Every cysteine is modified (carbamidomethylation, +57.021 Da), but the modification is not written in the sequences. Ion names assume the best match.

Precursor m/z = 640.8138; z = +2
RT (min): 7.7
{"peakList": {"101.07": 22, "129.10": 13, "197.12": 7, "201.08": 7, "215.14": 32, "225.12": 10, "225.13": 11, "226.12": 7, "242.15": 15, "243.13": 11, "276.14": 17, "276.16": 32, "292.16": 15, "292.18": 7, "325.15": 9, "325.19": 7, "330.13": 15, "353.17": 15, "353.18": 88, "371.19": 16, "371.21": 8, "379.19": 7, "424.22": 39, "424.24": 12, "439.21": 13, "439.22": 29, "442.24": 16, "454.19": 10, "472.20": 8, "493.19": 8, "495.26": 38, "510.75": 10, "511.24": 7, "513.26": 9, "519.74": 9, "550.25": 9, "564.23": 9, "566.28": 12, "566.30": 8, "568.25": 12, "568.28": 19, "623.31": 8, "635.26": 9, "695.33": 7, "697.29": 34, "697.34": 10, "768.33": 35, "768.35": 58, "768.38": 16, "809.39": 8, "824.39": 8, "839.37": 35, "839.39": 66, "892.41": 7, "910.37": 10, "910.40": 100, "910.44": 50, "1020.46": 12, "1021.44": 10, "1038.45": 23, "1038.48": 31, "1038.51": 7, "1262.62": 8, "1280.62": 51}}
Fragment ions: 101.07 = Imm-Q; 215.14 = a2; 242.15 = internal LQ; 243.13 = b2; 276.16 = y2; 330.13 = internal AEE; 353.18 = b3-18; 371.19 = b3; 424.22 = b4-18; 439.22 = y3; 442.24 = b4; 493.19 = internal AEEY; 495.26 = b5-18; 511.24 = y9-17(2+); 513.26 = b5; 519.74 = y9(2+); 550.25 = y4-18; 566.30 = b6-18; 695.33 = b7-18; 697.29 = y5; 768.35 = y6; 824.39 = b8-18; 839.37 = y7; 892.41 = y8-18; 910.40 = y8; 1020.46 = y9-18; 1021.44 = y9-17; 1038.48 = y9
Peptide: ELQAAAEEYKE
Posterior probability: 0.90
PTMs: none
Molecular formula: C55H85N13O22
Calculated monoisotopic mass: 1279.5932 Da
Precursor error: +15.5 ppm
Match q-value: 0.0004
Protein: ATPase inhibitor, mitochondrial (A0A0K0E9E4)
Species: Strongyloides stercoralis
Residues whose order the peaks leave open: E1-L2, K10-E11

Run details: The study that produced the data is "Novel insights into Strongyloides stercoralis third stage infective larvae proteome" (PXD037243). Source organism: Strongyloides stercoralis. Sample conditions: material: infective third-stage larvae (iL3); time: 3 days agar plate culture; extract: RapiGest SF in TEAB lysate, tryptic digest. Protein cleavage by trypsin. The mass spectrometer used for acquisition was TripleTOF 5600.